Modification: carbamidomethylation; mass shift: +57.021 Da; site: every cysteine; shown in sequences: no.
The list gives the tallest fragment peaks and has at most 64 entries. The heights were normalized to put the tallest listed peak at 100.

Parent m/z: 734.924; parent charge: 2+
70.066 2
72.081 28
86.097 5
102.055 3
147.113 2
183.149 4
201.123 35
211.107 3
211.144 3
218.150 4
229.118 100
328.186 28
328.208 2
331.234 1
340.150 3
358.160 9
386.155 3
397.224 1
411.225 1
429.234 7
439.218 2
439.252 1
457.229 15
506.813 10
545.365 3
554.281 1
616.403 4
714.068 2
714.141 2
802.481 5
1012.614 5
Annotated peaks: [(147.113, "y1 +K"), (218.150, "y2 +A"), (331.234, "y3 +L"), (545.365, "y5 +TL"), (616.403, "y6 +A"), (802.481, "y7 +W"), (1012.614, "y9 +PI"), (506.813, "y9++"), (229.118, "b2 +VE"), (328.186, "b3 +V"), (457.229, "b4 +E"), (554.281, "b5 +P"), (211.107, "b2-H2O"), (439.218, "b4-H2O"), (201.123, "a2"), (429.234, "a4"), (183.149, "internal-PI-CO"), (211.144, "internal-PI"), (340.150, "internal-EVE-H2O"), (358.160, "internal-EVE"), (397.224, "internal-PIW"), (439.252, "internal-VEPI"), (70.066, "imm P"), (72.081, "imm V"), (86.097, "imm L/I"), (102.055, "imm E")]
Sequences that fit:
  VEVEPIWATLLAK (prob. 0.99)
Mods: none | Formula: C70H113N15O19 | Calculated mass: 1467.8337 Da | Explained intensity: 97% | Protein match: Large subunit acidic ribosomal protein P1 (CNAG_00655, J9VJJ1) | Species: Cryptococcus neoformans | Observed mass: 1467.833 Da

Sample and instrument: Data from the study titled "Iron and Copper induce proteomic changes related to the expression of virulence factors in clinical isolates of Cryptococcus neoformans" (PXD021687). Sample source (organism): Cryptococcus neoformans VNI. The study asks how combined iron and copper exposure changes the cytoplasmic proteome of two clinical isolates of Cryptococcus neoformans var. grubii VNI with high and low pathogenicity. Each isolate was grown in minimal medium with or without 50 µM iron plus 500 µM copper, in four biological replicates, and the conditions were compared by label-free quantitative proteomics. Recorded for this sample: strain: clinical isolate 2807 (VNI); material: cytoplasmic protein extract of yeast cells; medium: minimal medium. The peptides result from digestion with trypsin. Recorded on Q Exactive HF.